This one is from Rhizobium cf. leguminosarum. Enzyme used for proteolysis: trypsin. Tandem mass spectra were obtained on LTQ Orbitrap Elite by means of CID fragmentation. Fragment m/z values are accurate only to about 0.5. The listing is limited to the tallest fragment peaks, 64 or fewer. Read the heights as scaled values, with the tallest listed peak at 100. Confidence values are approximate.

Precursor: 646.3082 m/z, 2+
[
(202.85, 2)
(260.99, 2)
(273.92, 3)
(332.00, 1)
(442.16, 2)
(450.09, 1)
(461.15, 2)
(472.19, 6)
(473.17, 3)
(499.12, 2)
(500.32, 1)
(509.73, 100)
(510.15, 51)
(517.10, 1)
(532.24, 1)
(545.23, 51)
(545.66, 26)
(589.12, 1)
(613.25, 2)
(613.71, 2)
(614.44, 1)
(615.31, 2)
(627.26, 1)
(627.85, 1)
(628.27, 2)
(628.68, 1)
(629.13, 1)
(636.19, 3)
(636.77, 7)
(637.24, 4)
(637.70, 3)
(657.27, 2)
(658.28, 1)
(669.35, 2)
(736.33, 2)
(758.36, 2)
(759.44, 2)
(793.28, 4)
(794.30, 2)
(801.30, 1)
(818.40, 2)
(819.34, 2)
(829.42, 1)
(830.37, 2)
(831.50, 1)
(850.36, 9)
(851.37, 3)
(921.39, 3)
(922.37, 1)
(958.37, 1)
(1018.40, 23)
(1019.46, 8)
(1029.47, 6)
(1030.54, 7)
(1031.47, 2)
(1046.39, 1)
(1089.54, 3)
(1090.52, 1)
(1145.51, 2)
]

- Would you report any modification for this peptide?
  No modification to report.

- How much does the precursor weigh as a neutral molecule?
  Applying (m/z − 1.00728) × 2 yields 1290.602 Da.

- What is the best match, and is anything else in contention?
  AMAPAGGGNDGFVK
Assignment confidence: very high

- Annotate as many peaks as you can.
  793.28 -> y8+ | 850.36 -> y9+ | 921.39 -> y10+ | 1018.40 -> y11+ | 509.73 -> y11++ | 1089.54 -> y12+ | 545.23 -> y12++ | 273.92 -> b3+ | 613.25 -> b8+ | 1029.47 -> b12-NH3+ | 637.24 -> precursor-H2O++ | 794.30 -> y8+ isotope | 851.37 -> y9+ isotope | 922.37 -> y10+ isotope | 1019.46 -> y11+ isotope | 1090.52 -> y12+ isotope

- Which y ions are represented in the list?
  y8, y9, y10, y11 and y12.

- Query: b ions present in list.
  b3 and b8.

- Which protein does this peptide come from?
  ABC transporter (HLI17_17220, A0A7Y2R613, Rhizobium laguerreae), residues 169 to 182.